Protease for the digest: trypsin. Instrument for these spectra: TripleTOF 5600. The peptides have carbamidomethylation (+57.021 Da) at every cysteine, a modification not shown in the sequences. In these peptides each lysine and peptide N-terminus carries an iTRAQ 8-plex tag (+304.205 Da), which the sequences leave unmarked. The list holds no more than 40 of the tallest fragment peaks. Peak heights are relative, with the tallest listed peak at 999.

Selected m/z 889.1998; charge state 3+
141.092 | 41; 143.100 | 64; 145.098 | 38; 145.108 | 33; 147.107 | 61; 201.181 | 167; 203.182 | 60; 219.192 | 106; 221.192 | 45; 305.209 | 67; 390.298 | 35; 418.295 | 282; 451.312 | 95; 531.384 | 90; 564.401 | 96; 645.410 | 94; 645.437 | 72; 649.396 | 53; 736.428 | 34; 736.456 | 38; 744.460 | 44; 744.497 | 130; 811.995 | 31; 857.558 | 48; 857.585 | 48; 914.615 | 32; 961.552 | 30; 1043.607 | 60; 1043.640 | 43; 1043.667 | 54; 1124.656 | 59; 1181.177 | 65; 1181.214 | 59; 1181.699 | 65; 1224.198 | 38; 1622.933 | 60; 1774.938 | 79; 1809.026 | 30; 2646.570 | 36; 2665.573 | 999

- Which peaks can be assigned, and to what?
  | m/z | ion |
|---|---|
| 451.31 | y1 +K |
| 564.40 | y2 +L |
| 736.46 | y4 +GD |
| 649.40 | y6++ +EK |
| 1622.93 | y9 +PID |
| 812.00 | y9++ |
| 1809.03 | y11 +GE |
| 961.55 | y12++ +I |
| 1124.66 | y15++ +INV |
| 418.30 | b1 +I |
| 531.38 | b2 +I |
| 744.50 | b4 +NV |
| 857.59 | b5 +I |
| 914.62 | b6 +G |
| 1043.64 | b7 +E |
| 390.30 | a1 |

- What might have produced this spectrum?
  IINVIGEPIDEKGDLK (0.99)

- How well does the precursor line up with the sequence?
  Compared with the calculated m/z (889.2016), the error amounts to -2.0 ppm.

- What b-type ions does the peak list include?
  b1, b2, b4, b5, b6 and b7.